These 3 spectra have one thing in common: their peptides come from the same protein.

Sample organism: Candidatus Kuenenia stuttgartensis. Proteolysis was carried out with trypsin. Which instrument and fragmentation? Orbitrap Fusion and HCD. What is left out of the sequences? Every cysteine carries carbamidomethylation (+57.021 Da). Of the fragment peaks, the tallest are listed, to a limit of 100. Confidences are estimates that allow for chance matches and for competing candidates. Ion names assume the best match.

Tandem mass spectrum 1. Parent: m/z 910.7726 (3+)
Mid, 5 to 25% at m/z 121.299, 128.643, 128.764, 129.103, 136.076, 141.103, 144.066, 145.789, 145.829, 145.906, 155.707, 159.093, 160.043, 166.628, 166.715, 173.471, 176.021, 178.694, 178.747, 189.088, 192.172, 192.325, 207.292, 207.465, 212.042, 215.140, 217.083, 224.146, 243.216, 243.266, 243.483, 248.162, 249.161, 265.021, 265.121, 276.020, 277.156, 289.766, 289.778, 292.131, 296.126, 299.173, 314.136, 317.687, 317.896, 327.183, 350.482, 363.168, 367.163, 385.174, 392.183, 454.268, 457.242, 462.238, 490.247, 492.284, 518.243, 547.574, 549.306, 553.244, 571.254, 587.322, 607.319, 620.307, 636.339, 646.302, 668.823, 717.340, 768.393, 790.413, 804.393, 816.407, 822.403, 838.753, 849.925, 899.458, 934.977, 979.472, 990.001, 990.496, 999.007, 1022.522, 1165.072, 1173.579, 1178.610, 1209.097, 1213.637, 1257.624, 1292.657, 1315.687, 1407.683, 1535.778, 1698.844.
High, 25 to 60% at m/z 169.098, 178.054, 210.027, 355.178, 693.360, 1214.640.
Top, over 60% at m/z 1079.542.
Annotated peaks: 248.16 y2 +TK, 492.28 y4 +PF, 549.31 y5 +G, 636.34 y6 +S, 693.36 y7 +G, 822.40 y8 +E, 1022.52 y10 +LS, 1079.54 y11 +G, 1178.61 y12 +V, 1292.66 y13 +N, 1407.68 y14 +D, 1535.78 y15 +K, 768.39 y15 2+, 1698.84 y16 +Y, 849.93 y16 2+, 899.46 y17 2+ +V, 934.98 y18 2+ +A, 999.01 y19 2+ +Q, 1173.58 y21 2+ +WY, 1209.10 y22 2+ +A, 1257.62 y23 2+ +P, 838.75 y23 3+, 217.08 b2 +DT, 314.14 b3 +P, 385.17 b4 +A, 571.25 b5 +W, 129.10 y1-H2O, 804.39 y8-H2O, 990.00 y19-H2O 2+, 990.50 y19-NH3 2+, 1165.07 y21-NH3 2+, 296.13 b3-H2O, 367.16 b4-H2O, 553.24 b5-H2O, 189.09 a2, 141.10 int. PA-CO, 169.10 int. PA, 292.13 int. YQ, 299.17 int. QAV, 355.18 int. PAW, 363.17 int. YQA, 457.24 int. KDNV, 462.24 int. YQAV, 518.24 int. PAWY, 646.30 int. PAWYQ, 717.34 int. PAWYQA, 136.08 imm. Y, 159.09 imm. W
Matches: {"DTPAWYQAVYKDNVGLSEGSGPFTK": "very strong"}

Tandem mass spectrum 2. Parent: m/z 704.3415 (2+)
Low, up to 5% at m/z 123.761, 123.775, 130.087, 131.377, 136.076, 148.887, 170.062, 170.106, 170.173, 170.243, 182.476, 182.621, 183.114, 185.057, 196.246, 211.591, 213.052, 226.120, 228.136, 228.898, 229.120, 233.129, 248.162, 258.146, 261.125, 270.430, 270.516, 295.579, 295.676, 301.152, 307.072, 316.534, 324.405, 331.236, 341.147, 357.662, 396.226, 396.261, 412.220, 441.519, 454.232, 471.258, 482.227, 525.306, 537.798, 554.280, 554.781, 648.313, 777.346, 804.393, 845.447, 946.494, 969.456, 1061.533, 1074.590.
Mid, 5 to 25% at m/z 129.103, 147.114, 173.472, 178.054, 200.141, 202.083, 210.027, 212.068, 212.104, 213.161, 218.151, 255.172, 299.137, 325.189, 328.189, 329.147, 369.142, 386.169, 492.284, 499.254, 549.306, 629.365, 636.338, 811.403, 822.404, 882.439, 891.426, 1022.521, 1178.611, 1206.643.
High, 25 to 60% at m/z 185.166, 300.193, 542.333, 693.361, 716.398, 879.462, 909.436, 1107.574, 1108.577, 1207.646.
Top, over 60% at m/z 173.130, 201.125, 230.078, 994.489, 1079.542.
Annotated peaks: 147.11 y1 +K, 248.16 y2 +T, 492.28 y4 +PF, 549.31 y5 +G, 636.34 y6 +S, 693.36 y7 +G, 822.40 y8 +E, 909.44 y9 +S, 1022.52 y10 +L, 1079.54 y11 +G, 1178.61 y12 +V, 230.08 b2 +DN, 329.15 b3 +V, 386.17 b4 +G, 499.25 b5 +L, 129.10 y1-H2O, 130.09 y1-NH3, 804.39 y8-H2O, 891.43 y9-H2O, 1061.53 y11-H2O, 212.07 b2-H2O, 213.05 b2-NH3, 369.14 b4-NH3, 482.23 b5-NH3, 202.08 a2, 301.15 a3, 471.26 a5, 258.15 int. GLS, 299.14 int. GSGP
Matches: {"DNVGLSEGSGPFTK": "very strong"}
Probably mixed in: TVVIDYSSPNIAK (2+), giving 201.13 b2, 218.15 y2, 300.19 b3, 331.24 y3, 542.33 y5, 629.37 y6, 716.40 y7, 879.46 y8, 994.49 y9, 1107.57 y10, 1206.64 y11

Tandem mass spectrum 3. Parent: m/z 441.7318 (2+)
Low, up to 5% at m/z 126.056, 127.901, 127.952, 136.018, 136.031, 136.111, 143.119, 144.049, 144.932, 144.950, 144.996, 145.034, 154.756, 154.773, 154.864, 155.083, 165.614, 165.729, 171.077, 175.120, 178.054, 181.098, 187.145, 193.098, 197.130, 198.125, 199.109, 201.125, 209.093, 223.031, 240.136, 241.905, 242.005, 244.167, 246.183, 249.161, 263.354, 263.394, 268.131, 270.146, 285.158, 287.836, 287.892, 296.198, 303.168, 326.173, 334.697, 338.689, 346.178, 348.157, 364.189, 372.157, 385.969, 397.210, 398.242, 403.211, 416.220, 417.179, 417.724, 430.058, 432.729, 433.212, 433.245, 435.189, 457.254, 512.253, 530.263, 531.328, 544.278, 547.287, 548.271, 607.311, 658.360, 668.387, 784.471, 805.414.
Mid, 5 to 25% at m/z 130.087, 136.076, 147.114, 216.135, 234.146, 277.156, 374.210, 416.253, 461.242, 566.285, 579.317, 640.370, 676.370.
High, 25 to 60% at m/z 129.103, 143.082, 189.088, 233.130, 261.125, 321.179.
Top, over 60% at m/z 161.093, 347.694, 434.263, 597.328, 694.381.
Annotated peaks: 147.11 y1 +K, 234.15 y2 +S, 321.18 y3 +S, 434.26 y4 +L, 597.33 y5 +Y, 694.38 y6 +P, 347.69 y6 2+, 189.09 b2 +ST, 129.10 y1-H2O, 130.09 y1-NH3, 216.14 y2-H2O, 303.17 y3-H2O, 416.25 y4-H2O, 579.32 y5-H2O, 676.37 y6-H2O, 338.69 y6-H2O 2+, 171.08 b2-H2O, 268.13 b3-H2O, 544.28 b5-H2O, 161.09 a2, 432.73 p-H2O 2+, 181.10 int. TP-H2O, 199.11 int. TP, 201.13 int. LS, 233.13 int. PY-CO, 249.16 int. YL-CO, 261.13 int. PY, 277.16 int. YL, 346.18 int. YLS-H2O, 364.19 int. YLS, 374.21 int. PYL, 461.24 int. PYLS, 548.27 int. PYLSS, 136.08 imm. Y
Matches: {"STPYLSSK": "very strong"}

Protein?
Putative hydroxylamine oxidoreductase hao (hao_2, A0A2C9CG41, Kuenenia stuttgartiensis).

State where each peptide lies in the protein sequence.
DTPAWYQAVYKDNVGLSEGSGPFTK (47-71), DNVGLSEGSGPFTK (58-71), STPYLSSK (133-140).

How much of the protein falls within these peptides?
The sequence coverage is 33 of 545 residues, equal to 6%.